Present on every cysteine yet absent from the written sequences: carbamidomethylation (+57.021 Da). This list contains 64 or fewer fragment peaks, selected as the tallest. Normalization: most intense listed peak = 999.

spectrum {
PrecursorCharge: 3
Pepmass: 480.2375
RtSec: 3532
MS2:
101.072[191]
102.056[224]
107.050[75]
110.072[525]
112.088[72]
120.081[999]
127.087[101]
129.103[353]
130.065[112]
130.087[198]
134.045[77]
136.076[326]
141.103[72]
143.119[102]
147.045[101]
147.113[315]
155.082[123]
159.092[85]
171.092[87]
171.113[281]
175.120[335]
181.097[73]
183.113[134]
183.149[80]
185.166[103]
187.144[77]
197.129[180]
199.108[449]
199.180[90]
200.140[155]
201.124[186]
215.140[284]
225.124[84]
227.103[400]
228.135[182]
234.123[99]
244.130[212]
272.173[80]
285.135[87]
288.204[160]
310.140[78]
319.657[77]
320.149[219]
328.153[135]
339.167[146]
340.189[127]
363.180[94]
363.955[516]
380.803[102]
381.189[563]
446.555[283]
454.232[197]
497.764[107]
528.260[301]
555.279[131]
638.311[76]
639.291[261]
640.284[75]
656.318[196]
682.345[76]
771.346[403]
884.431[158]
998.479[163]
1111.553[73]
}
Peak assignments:
147.11	y1
244.13	y2
381.19	y3
528.26	y4
656.32	y5
771.35	y6
884.43	y7
998.48	y8
1111.55	y9
446.56	y11+++
199.11	b2
328.15	b3
555.28	b5
129.10	y1-H2O
130.09	y1-NH3
227.10	y2-NH3
363.18	y3-H2O
638.31	y5-H2O
639.29	y5-NH3
319.66	y5-H2O++
320.15	y5-NH3++
181.10	b2-H2O
310.14	b3-H2O
171.11	a2
200.14	internal LN-CO
228.14	internal LN
285.14	internal FH
340.19	internal PEL
454.23	internal PELN
682.35	internal PELNLD
101.07	Imm-Q
102.06	Imm-E
110.07	Imm-H
120.08	Imm-F
Possible peptides:
1) TPELNLDQFHD[Dehydrated]K	90%
Molecular formula: C64H95N17O21
Mass error: +1.3 ppm
Stretches of unproven order: none

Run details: organism=Homo sapiens. The sample: time: 3 h; method: label-free. Proteins were cut into peptides with trypsin. Precursors were fragmented using HCD.